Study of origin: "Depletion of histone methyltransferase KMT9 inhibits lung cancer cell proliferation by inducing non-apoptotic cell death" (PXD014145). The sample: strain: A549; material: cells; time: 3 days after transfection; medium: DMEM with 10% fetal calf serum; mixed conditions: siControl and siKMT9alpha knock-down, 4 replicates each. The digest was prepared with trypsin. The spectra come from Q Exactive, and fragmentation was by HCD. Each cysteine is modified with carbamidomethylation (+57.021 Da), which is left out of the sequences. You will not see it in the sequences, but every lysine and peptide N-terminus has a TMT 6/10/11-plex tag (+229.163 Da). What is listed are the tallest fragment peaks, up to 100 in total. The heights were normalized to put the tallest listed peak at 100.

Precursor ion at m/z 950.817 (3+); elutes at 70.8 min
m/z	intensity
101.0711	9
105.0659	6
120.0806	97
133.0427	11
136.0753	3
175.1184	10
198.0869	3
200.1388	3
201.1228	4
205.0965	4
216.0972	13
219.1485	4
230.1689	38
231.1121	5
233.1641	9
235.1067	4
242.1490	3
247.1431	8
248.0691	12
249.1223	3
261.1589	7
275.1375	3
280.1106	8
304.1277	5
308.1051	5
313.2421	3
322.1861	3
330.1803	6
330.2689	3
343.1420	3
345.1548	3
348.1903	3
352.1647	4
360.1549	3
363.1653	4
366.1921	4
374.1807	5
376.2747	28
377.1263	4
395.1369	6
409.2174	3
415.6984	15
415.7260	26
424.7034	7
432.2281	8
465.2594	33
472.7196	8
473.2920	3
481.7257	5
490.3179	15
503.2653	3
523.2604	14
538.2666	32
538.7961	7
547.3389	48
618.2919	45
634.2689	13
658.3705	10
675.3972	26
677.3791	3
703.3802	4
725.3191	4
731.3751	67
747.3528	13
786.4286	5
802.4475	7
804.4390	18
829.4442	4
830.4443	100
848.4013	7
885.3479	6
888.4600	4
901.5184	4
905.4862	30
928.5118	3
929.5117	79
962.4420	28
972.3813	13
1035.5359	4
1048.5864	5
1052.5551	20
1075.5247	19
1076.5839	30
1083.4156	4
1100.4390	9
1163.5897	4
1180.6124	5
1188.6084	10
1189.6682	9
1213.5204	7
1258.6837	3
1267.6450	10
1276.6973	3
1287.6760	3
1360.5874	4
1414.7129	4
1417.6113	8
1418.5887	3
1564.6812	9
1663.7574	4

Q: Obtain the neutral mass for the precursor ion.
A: 2849.429 Da; that is (m/z − 1.00728) times 3.

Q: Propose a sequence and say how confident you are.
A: SDADLVVFLSCFSQFTEQGNK
Est. probability: 99%

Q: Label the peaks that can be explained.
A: imm Q 101.0711, imm F 120.0806, imm C(cam) 133.0427, internal SQ-H2O 198.0869, internal LS 201.1228, internal SQ 216.0972, internal VF-CO 219.1485, whole tag 230.1689, internal FT-H2O 231.1121, internal FL-CO 233.1641, internal FS 235.1067, internal VF 247.1431, internal SC 248.0691, internal FT 249.1223, internal FL 261.1589, internal CF-CO 280.1106, internal CF 308.1051, internal FLS-H2O 330.1803, internal FSQ-H2O 345.1548, internal FLS 348.1903, internal FSQ 363.1653, y1 376.2747, internal SCF-H2O 377.1263, internal SCF 395.1369, b2 432.2281, y2-NH3 473.2920, y2 490.3179, b3 503.2653, y3 547.3389, b4 618.2919, y4-NH3 658.3705, y4 675.3972, a5 703.3802, b5 731.3751, y5-H2O 786.4286, a6 802.4475, y5 804.4390, b6 830.4443, y6-NH3 888.4600, a7 901.5184, y6 905.4862, b7 929.5117, y7-NH3 1035.5359, a8 1048.5864, y7 1052.5551, b8 1076.5839, y8-NH3 1163.5897, y8 1180.6124, b9 1189.6682, b10-H2O 1258.6837, y9 1267.6450, b10 1276.6973, y10 1414.7129
Likely interfering peptide: DECITNLLVFGFLQSCSDNSFR (3+, m/z 951.12): y1 175.1184, y2 322.1861, y3 409.2174, y4 523.2604, b3 634.2689, y6 725.3191, b4 747.3528, b5 848.4013, y7 885.3479, b6 962.4420, y8 972.3813, b7 1075.5247, y9 1100.4390, b8 1188.6084, y10 1213.5204, b9 1287.6760, y11 1360.5874, y12 1417.6113, y13 1564.6812, y14 1663.7574